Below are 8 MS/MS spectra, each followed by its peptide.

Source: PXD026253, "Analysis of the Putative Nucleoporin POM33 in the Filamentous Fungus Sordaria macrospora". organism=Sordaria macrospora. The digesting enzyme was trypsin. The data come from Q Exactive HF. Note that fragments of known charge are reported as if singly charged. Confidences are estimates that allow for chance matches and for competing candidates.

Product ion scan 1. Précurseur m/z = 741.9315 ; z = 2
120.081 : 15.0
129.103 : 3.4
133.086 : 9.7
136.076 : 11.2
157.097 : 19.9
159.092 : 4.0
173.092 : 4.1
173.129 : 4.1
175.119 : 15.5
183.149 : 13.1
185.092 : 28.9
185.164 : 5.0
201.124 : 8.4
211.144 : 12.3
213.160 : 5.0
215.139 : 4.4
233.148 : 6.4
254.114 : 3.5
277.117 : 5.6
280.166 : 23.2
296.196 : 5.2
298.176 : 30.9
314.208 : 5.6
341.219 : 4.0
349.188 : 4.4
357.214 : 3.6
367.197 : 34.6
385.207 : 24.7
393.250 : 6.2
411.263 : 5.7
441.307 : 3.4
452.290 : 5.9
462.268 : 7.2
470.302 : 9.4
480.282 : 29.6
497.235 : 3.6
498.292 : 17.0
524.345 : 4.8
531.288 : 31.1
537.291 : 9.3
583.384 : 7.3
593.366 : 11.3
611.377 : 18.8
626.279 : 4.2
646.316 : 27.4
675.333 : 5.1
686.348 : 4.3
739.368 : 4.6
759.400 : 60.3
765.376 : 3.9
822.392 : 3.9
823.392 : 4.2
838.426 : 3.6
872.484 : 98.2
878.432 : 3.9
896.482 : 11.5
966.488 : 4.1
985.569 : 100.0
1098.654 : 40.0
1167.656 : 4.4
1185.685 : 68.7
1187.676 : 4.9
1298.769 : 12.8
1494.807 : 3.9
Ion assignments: a2 (157.097), int LS-CO (173.129), y1 (175.119), int PL-CO (183.149), b2 (185.092), int LS (201.124), int PL (211.144), b3-H2O (280.166), int LSL-H2O (296.196), b3 (298.176), int LSL (314.208), a4 (357.214), b4-H2O (367.197), b4 (385.207), int PLSL (411.263), b5-H2O (480.282), b5 (498.292), int PLSLL (524.345), y4 (531.288), a6 (583.384), b6-H2O (593.366), b6 (611.377), y5 (646.316), y6 (759.400), y7 (872.484), y8 (985.569), y9 (1098.654), y10 (1185.685), y11 (1298.769)
Best hit: SPLSLLIIDNLER
Estimated probability: 99%
Other possibilities: none
Matched intensity: 79%; Bond coverage: 9 of 12; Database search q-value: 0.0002; Residues whose order the peaks leave open: S1-P2, N10-E12

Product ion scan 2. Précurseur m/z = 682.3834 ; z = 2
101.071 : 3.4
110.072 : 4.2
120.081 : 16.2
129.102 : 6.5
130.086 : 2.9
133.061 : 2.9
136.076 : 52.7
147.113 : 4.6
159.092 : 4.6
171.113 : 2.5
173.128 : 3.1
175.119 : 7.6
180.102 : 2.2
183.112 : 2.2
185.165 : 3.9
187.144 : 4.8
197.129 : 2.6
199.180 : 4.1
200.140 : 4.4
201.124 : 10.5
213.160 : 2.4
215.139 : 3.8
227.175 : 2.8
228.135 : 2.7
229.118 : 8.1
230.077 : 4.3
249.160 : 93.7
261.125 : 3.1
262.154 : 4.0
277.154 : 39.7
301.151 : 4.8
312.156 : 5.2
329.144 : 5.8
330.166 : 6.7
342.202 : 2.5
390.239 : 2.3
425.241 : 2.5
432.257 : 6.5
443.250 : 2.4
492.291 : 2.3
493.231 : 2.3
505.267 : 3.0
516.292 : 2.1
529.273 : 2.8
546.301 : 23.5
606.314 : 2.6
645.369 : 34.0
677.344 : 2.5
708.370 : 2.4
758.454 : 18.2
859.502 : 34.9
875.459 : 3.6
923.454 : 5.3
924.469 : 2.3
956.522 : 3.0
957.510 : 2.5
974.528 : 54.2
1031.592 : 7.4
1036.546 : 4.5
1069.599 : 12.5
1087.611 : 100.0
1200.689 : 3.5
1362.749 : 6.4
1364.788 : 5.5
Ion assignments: imm Y (136.076), int GL (171.113), int LS-CO (173.128), y1 (175.119), int LS-H2O (183.112), int LV-CO (185.165), int TL-CO (187.144), int TL-H2O (197.129), int IL-CO (199.180), int LS (201.124), int LV (213.160), int TL (215.139), int IL (227.175), int LD (229.118), a2 (249.160), y2 (262.154), b2 (277.154), int LDT-H2O (312.156), int LDT (330.166), int ILD (342.202), b3 (390.239), y4 (432.257), int ILDT (443.250), b4 (505.267), y5-NH3 (529.273), y5 (546.301), b5 (606.314), y6 (645.369), y7 (758.454), y8 (859.502), y9-H2O (956.522), y9-NH3 (957.510), y9 (974.528), y10-H2O (1069.599), y10 (1087.611), y11 (1200.689)
Best hit: YILDTLVNGLSR
Estimated probability: 99%
Other possibilities: none
Matched intensity: 82%; Bond coverage: 10 of 11; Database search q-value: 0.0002; Residues whose order the peaks leave open: G9-L10

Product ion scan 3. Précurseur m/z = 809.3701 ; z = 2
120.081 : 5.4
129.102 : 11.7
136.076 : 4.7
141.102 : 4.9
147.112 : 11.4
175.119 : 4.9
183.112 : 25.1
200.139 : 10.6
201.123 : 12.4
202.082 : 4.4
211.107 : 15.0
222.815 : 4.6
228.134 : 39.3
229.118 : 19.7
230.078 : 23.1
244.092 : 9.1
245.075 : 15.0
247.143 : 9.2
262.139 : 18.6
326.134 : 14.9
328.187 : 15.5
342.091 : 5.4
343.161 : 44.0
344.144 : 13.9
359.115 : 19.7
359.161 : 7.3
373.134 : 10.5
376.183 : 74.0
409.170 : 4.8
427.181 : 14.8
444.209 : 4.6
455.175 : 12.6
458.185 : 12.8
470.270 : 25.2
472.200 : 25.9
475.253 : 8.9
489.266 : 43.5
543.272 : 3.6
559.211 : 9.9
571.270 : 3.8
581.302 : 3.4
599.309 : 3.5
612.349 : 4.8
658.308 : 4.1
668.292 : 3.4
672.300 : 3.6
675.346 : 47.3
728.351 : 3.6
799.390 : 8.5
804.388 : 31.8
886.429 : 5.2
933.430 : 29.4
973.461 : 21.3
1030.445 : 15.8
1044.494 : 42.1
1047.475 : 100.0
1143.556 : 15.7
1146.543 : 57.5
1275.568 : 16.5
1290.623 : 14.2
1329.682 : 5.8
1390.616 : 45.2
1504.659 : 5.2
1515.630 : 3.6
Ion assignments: y1-H2O (129.102), y1 (147.112), a2 (200.139), int EV-CO (201.123), int ND-CO (202.082), b2-NH3 (211.107), b2 (228.134), int EV (229.118), int ND (230.078), int NE (244.092), int DE (245.075), y2 (262.139), b3-NH3 (326.134), b3 (343.161), int DEV (344.144), int NEE (373.134), y3 (376.183), a4 (444.209), b4-NH3 (455.175), int NDEV (458.185), b4 (472.200), y4 (489.266), int NEEW (559.211), b5 (571.270), b6-NH3 (668.292), y5 (675.346), y6 (804.388), y7 (933.430), y8-NH3 (1030.445), y8 (1047.475), y9 (1146.543), y11 (1390.616), y12 (1504.659)
Best hit: LNDEVNEEWINDK
Estimated probability: 99%
Other possibilities: none
Matched intensity: 71%; Bond coverage: 12 of 12; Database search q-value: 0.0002; Residues whose order the peaks leave open: none

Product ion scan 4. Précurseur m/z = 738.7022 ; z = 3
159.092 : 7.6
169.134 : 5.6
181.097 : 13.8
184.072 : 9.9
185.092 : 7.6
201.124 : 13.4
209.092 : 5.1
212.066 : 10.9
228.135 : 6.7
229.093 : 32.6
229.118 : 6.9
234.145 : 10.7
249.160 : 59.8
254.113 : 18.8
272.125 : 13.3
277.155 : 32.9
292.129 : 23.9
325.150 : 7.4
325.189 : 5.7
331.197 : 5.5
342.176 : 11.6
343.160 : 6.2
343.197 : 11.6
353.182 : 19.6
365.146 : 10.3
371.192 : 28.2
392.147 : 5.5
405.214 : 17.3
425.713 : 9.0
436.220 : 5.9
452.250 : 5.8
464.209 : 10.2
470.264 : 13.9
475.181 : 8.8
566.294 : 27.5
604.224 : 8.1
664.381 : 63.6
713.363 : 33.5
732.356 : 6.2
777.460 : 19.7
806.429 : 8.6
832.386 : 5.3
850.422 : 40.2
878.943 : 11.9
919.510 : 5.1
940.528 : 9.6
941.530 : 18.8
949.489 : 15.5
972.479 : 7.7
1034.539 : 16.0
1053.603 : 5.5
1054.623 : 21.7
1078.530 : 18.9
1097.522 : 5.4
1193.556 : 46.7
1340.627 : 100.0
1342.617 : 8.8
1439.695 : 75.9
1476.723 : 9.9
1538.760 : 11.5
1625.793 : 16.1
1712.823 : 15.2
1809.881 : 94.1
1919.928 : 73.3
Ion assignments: int PS (185.092), int EV-CO (201.124), int EV (229.118), y2 (234.145), a2 (249.160), int PSS-H2O (254.113), int PSS (272.125), b2 (277.155), int YQ (292.129), int PSSV (371.192), int FDE (392.147), b3 (405.214), y8++ (425.713), y4 (452.250), int PSSVV (470.264), y6 (566.294), y7 (713.363), y8 (850.422), y9 (949.489), y10 (1078.530), y11 (1193.556), y12 (1340.627), y13 (1439.695), y14 (1538.760), y15 (1625.793), y16 (1712.823), y17 (1809.881), y18-H2O (1919.928)
Best hit: IYQPSSVVFDEVHFGGFASK
Estimated probability: 99%
Other possibilities: none
Matched intensity: 66%; Bond coverage: 15 of 19; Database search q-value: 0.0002; Residues whose order the peaks leave open: I1-Y2, F17-A18, S19-K20

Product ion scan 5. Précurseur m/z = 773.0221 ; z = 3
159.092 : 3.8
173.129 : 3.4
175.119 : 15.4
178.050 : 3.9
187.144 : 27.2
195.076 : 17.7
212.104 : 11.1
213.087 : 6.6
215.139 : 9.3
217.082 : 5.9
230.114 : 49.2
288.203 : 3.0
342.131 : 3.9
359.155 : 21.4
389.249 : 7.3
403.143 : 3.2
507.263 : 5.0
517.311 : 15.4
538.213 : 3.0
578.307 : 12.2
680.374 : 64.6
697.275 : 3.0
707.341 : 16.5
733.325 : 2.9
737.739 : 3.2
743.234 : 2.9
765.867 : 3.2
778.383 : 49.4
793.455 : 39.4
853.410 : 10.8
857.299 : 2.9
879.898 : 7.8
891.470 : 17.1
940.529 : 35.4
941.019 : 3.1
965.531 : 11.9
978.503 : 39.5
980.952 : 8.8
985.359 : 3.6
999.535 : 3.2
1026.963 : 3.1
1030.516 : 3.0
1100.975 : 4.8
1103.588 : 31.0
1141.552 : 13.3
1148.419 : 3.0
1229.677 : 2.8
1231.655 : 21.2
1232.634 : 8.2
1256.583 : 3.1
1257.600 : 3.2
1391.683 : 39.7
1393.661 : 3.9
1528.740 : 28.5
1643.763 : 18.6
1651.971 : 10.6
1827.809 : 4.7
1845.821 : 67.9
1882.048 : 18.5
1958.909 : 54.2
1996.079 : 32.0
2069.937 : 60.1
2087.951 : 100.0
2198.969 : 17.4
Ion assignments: y1 (175.119), int TL-CO (187.144), b2-H2O (212.104), b2-NH3 (213.087), int TL (215.139), b2 (230.114), y2 (288.203), b3-NH3 (342.131), b3 (359.155), y3 (389.249), y4 (517.311), y5 (680.374), y6 (793.455), y13++ (879.898), y7 (940.529), y8 (1103.588), y9 (1231.655), y10 (1391.683), y11 (1528.740), y12 (1643.763), y14-H2O (1827.809), y14 (1845.821), y15 (1958.909), y16-H2O (2069.937), y16 (2087.951), y17-NH3 (2198.969)
Best hit: TQELSDDHC[Carbamidomethyl]QYFIYQTLR
Estimated probability: 99%
Other possibilities: none
Matched intensity: 68%; Bond coverage: 16 of 17; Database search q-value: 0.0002; Residues whose order the peaks leave open: T1-Q2

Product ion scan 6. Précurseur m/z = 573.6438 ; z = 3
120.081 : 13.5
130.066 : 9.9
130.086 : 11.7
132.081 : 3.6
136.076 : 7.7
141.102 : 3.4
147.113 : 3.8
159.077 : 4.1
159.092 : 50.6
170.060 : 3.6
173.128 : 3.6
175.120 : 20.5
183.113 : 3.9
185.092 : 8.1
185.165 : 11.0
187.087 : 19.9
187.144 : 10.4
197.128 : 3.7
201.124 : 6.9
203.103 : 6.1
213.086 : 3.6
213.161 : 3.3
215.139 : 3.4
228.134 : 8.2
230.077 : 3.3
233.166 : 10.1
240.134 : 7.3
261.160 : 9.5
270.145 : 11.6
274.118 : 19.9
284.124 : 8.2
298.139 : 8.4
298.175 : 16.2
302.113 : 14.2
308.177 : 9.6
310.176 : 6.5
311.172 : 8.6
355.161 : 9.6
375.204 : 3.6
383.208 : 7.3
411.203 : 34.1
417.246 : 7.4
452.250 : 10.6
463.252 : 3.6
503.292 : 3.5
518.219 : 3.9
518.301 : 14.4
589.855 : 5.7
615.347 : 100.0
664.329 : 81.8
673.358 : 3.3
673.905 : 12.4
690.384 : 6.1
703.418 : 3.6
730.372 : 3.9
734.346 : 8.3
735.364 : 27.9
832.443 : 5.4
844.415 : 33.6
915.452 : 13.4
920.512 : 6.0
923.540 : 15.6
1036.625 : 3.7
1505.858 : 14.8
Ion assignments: imm F (120.081), y1 (175.120), b2-H2O (185.092), b2 (203.103), b3-H2O (298.175), y5++ (308.177), int FLN (375.204), y3 (417.246), b4 (463.252), y4 (518.301), y5 (615.347), b6-NH3 (673.358), b6 (690.384), y6 (730.372), y7 (844.415), y8 (915.452)
Best hit: TTLFLNLANDPTIER at M+1
Estimated probability: 90%
Other possibilities: none
Matched intensity: 33%; Bond coverage: 10 of 14; Residues whose order the peaks leave open: L3-F4, L5-N6, I13-E14

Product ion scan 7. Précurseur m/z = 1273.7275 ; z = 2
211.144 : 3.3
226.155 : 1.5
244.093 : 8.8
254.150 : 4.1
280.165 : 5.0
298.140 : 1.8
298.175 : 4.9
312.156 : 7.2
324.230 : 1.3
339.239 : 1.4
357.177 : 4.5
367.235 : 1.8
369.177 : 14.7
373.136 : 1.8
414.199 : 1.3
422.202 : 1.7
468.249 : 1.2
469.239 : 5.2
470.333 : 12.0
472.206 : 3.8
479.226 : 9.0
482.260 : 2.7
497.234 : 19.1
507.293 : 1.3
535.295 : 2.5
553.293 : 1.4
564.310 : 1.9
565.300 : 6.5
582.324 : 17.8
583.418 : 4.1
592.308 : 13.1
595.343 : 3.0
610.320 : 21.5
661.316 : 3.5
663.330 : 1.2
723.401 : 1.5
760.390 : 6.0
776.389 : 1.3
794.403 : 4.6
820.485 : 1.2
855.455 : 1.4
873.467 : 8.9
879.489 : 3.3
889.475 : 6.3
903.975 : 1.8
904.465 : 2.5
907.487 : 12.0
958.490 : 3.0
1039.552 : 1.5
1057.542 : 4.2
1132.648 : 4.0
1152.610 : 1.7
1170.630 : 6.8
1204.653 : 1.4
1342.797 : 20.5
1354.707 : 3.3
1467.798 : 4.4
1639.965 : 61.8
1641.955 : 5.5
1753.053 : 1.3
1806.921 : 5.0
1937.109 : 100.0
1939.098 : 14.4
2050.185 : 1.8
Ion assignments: int IP (211.144), a3 (226.155), int DGA (244.093), b3 (254.150), int IPS-H2O (280.165), int IPS (298.175), int PVD (312.156), int IPI (324.230), int DGAI (357.177), b4 (369.177), a6 (469.239), y4 (470.333), b6-H2O (479.226), int PSIPS (482.260), b6 (497.234), int PVDGAI (553.293), a7 (582.324), y5 (583.418), b7-H2O (592.308), int PSIPSI (595.343), b7 (610.320), int PISYAE (661.316), b9-H2O (776.389), b9 (794.403), y15++ (820.485), a10 (879.489), b10-H2O (889.475), b10 (907.487), b13 (1204.653), y12 (1342.797), y15 (1639.965), y16 (1753.053)
Best hit: GPVDGAIPSIPSIPISYAEVLPILK
Estimated probability: 90%
Other possibilities: none
Matched intensity: 58%; Bond coverage: 9 of 24; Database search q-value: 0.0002; Residues whose order the peaks leave open: G1-V3, G5-A6, P8-S9, P11-I13, P14-V20, P22-K25

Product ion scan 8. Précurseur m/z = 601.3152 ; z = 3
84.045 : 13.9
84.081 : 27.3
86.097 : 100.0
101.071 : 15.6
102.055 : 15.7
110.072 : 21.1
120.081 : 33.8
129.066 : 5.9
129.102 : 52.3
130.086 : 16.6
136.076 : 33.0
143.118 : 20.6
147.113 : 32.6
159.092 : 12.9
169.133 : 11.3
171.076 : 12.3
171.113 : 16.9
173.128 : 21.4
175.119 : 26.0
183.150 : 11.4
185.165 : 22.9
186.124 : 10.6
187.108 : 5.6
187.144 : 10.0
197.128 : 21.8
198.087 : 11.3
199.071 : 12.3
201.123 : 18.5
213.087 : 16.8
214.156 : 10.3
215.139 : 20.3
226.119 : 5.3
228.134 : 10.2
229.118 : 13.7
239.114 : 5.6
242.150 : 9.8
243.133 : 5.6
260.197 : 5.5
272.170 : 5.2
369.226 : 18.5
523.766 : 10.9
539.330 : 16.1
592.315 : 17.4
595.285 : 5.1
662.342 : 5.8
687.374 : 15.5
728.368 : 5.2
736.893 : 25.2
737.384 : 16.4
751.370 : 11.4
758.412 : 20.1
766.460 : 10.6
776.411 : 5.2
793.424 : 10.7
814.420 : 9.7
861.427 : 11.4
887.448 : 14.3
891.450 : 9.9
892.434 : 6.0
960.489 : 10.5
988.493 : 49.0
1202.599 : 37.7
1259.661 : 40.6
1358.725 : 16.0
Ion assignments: imm E-H2O (84.045), imm K-NH3 (84.081), imm L/I (86.097), imm Q (101.071), a1 (102.055), y1-H2O (129.102), y1-NH3 (130.086), y1 (147.113), b2-H2O (199.071), y2 (260.197), y12-NH3++ (728.368), y12++ (736.893), y13++ (793.424), y10 (1259.661), y11 (1358.725)
Best hit: ESINVTLREEQDQLK
Estimated probability: 90%
Other possibilities: none
Matched intensity: 35%; Bond coverage: 6 of 14; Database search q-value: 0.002; Residues whose order the peaks leave open: E1-S2, T6-Q13